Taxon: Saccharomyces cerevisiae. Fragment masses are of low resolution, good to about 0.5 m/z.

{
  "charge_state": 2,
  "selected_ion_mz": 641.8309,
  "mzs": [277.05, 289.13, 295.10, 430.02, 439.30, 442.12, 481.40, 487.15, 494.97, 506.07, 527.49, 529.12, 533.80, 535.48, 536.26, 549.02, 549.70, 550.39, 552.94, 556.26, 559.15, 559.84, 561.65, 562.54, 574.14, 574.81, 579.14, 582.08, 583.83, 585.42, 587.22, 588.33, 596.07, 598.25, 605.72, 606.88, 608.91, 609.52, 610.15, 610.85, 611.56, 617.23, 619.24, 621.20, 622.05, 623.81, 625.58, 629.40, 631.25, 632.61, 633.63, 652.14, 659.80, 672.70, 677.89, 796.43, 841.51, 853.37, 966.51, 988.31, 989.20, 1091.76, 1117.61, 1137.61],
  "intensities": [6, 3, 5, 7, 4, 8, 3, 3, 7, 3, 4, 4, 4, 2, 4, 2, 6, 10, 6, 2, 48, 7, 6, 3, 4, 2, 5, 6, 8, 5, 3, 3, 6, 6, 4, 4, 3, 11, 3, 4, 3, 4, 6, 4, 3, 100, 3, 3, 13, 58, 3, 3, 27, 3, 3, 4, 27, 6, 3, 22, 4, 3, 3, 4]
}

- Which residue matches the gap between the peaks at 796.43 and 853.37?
  Gap of 56.94 observed, consistent with residue mass 57.02 for glycine (G).

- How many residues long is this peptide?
  A total of 10 residues.

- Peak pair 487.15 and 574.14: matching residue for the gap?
  For a gap of 86.99, the match is serine (S), with residue mass 87.03.

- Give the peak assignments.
  277.05	y2-H2O
289.13	a1
295.10	y2
442.12	y3
487.15	b3
556.26	b4-H2O
574.14	b4
631.25	b5
632.61	precursor-H2O^2
652.14	y5
796.43	y7
841.51	b7
853.37	y8
966.51	y9
988.31	b8
989.20	b8+i
1117.61	b9

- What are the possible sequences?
  [TMT6plex]-SIGSGPIM[Oxidation]EF - 0.99